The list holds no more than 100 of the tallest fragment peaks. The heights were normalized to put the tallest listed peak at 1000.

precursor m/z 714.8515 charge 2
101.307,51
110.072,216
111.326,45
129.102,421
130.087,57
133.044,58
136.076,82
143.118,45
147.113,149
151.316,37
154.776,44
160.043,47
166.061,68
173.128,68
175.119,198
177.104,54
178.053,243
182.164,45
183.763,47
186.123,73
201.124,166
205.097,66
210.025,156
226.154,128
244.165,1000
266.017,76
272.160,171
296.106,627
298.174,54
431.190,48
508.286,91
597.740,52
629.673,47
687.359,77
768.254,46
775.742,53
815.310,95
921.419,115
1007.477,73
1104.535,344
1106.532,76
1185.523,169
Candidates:
* SLAVHC(cam)SPAFDPK - 90%
Modified residues: carbamidomethylation on C6
Error: +1.2 ppm
Backbone bonds with an ion: 5 of 12
From protein: 40S ribosomal protein S11, putative (LtaPh_2117521, A0A640KFD1)
Peak identities: 110.072 = Imm-H | 129.102 = y1-H2O | 130.087 = y1-NH3 | 133.044 = Imm-C(cam) | 147.113 = y1 | 173.128 = a2 | 201.124 = b2 | 226.154 = y2-H2O | 244.165 = y2 | 272.160 = b3 | 431.190 = int(PAFD) | 508.286 = b5 | 921.419 = y8 | 1185.523 = b11

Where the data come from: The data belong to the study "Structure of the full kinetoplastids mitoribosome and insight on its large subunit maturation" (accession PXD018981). Species in the dataset: Leishmania tarentolae and Trypanosoma cruzi cruzi. Enzyme: trypsin. The spectra come from Q Exactive, and fragmentation was by HCD.